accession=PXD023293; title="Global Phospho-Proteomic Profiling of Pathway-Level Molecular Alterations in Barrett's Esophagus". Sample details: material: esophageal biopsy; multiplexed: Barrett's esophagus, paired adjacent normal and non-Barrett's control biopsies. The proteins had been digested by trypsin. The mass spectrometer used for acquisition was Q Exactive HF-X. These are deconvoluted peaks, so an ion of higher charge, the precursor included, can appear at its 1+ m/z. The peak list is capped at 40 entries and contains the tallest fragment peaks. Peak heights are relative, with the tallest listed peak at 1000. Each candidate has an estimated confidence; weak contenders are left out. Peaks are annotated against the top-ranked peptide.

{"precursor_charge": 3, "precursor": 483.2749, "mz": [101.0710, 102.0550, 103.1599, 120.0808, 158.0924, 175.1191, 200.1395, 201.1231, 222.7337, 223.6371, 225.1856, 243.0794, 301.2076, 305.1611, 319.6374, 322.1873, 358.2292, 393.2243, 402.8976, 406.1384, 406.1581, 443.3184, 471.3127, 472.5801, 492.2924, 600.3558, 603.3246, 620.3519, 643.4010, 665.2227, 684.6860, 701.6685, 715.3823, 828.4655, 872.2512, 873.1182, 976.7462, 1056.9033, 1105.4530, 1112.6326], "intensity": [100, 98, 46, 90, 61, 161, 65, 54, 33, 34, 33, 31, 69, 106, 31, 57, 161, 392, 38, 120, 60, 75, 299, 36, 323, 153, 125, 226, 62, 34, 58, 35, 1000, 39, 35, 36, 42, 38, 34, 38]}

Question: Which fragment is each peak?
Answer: {"175.12": "y(1) +R", "322.19": "y(2) +F", "393.22": "y(3) +A", "492.29": "y(4) +V", "620.35": "y(5) +Q", "301.21": "b(1) +[TMT6plex]-A", "358.23": "b(2) +G", "471.31": "b(3) +L", "600.36": "b(4) +E", "715.38": "b(5) +D", "828.47": "b(6) +L", "158.09": "y(1)-NH3", "305.16": "y(2)-NH3", "603.32": "y(5)-NH3", "443.32": "a(3)", "101.07": "imm. Q", "102.06": "imm. E", "120.08": "imm. F"}

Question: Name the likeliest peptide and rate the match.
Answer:
  [TMT6plex]-AGLEDLQVAFR | near certain

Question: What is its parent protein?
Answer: Calmodulin-like protein 5 (CALML5, Q9NZT1), residues 78 to 88.

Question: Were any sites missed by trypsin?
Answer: It has none.

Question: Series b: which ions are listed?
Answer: b1, b2, b3, b4, b5 and b6.

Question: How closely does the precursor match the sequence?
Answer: The calculated m/z is 483.2751, so the error is -0.3 ppm.